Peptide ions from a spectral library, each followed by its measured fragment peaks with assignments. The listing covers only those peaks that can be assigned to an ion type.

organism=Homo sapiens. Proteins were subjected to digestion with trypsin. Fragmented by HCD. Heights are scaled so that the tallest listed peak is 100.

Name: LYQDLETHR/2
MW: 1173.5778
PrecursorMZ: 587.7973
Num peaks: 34
110.072 2 imm. H
136.076 67 imm. Y
175.119 20 y1
229.118 1 internal DL
239.114 1 internal TH
244.093 8 internal QD
249.160 90 a2
277.155 21 b2
292.130 12 internal YQ
295.153 1 y2-NH3
312.180 10 y2
357.176 2 internal QDL
396.203 2 y3-NH3
405.214 6 b3
407.156 7 internal YQD
413.226 30 y3
440.717 37 y7-H2O 2+
441.211 46 y7-NH3 2+
449.722 13 y7 2+
492.246 1 a4
520.238 6 b4
524.259 5 y4-H2O
531.255 28 y8 2+
542.268 30 y4
655.352 44 y5
752.366 1 y6-H2O
753.353 5 y6-NH3
770.379 81 y6
880.428 12 y7-H2O
881.412 27 y7-NH3
898.438 100 y7
1000.483 1 b8
1043.490 1 y8-H2O
1061.504 19 y8
Confidence: 0.99

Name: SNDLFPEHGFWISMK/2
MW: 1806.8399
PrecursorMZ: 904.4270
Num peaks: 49
110.072 2 imm. H
120.081 4 imm. F
129.102 4 y1-H2O
130.086 4 y1-NH3
147.113 6 y1
159.093 2 imm. W
201.124 2 internal IS
202.082 9 b2
229.119 3 internal DL
278.153 8 y2
299.099 3 b3-H2O
300.082 5 b3-NH3
317.109 75 b3
343.162 4 internal NDL
364.163 1 internal PEH
365.185 21 y3
402.198 16 a4
412.184 4 b4-H2O
413.166 7 b4-NH3
430.193 30 b4
478.269 7 y4
503.252 8 y8 2+
549.267 9 a5
559.250 4 b5-H2O
560.237 3 b5-NH3
568.251 4 internal PEHGF
577.260 10 b5
616.299 25 y10 2+
664.347 8 y5
689.833 17 y11 2+
746.371 4 y12 2+
754.331 7 internal PEHGFW
803.891 3 y13 2+
811.420 3 y6
868.433 19 y7
895.418 2 parent-H2O 2+
895.920 4 parent-NH3 2+
912.425 2 a8
940.410 3 b8
1005.498 15 y8
1116.520 1 y9-H2O
1134.534 4 y9
1144.505 3 b10
1213.578 5 y10-H2O
1231.592 100 y10
1330.594 3 b11
1378.661 18 y11
1443.670 6 b12
1512.695 3 b13-H2O
Confidence: 0.99